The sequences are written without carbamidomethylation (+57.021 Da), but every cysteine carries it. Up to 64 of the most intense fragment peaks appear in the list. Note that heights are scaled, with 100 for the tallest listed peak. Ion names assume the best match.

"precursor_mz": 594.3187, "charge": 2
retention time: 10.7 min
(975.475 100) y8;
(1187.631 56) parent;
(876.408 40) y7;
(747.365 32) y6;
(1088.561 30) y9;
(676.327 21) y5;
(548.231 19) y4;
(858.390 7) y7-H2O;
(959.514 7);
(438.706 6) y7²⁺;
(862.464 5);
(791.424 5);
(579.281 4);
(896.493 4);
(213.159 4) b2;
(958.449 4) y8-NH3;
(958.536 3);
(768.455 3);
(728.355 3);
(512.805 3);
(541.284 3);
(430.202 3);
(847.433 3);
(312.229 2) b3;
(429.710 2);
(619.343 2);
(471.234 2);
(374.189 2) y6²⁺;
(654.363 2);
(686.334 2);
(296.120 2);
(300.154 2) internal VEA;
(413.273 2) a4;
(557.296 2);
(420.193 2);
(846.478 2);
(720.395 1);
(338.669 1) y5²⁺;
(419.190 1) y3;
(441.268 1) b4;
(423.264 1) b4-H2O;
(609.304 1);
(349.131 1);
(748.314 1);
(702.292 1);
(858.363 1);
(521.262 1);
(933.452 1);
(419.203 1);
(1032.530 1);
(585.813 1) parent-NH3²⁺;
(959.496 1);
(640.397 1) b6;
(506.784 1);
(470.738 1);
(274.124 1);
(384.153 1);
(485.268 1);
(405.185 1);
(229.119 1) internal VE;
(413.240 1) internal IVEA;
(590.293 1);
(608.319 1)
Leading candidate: VIVEAKEEDR
Probability correct: 99%
Formula: C50H86N14O19 | Intensity explained: 80% | Bonds covered: 7 of 9 | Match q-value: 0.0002 | Observed mass: 1186.623 Da | Order not shown by the fragments: E8-R10

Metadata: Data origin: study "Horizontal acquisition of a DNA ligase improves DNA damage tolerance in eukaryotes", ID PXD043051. This one is from Adineta vaga. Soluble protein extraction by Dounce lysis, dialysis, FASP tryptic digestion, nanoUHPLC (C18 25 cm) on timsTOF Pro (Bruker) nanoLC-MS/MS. Conditions of this sample: material: whole animal soluble protein extract. Enzyme: trypsin. Run on timsTOF Pro.